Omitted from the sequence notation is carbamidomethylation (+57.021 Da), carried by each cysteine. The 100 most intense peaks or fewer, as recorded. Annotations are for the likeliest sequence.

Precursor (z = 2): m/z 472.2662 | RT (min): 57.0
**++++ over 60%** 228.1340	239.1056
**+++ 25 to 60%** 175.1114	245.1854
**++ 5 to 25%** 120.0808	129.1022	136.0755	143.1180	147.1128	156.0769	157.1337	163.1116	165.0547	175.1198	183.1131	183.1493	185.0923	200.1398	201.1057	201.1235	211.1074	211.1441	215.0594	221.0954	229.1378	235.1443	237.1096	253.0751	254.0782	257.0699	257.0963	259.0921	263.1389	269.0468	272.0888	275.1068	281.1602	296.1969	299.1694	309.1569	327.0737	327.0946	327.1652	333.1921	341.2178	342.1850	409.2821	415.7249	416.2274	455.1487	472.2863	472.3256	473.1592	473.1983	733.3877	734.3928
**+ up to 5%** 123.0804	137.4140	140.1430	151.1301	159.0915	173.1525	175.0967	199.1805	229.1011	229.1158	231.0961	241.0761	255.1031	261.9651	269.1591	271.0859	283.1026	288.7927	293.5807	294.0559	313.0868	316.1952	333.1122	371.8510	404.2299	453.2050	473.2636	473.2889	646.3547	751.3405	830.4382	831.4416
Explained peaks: 129.1022 -> y1-H2O, 147.1128 -> y1, 159.0915 -> immonium W, 183.1493 -> a2, 211.1441 -> b2, 333.1921 -> y2, 404.2299 -> y3, 415.7249 -> y7++, 416.2274 -> y7++ iso1, 646.3547 -> y5, 733.3877 -> y6, 734.3928 -> y6 iso1, 830.4382 -> y7, 831.4416 -> y7 iso1
Suggested sequence: LPSLEAWK (likely, 80%)
Precursor neutral mass: 942.518 Da

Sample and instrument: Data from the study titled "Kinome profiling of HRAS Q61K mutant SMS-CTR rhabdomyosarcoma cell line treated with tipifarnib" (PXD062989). The sample is from Homo sapiens. Sample conditions: strain: SMS-CTR; material: rhabdomyosarcoma cell line; genotype: HRAS Q61K mutant; extract: multiplexed kinase inhibitor bead enrichment. The protease used was trypsin. For these measurements the instrument was Q Exactive HF and fragmentation was done by HCD.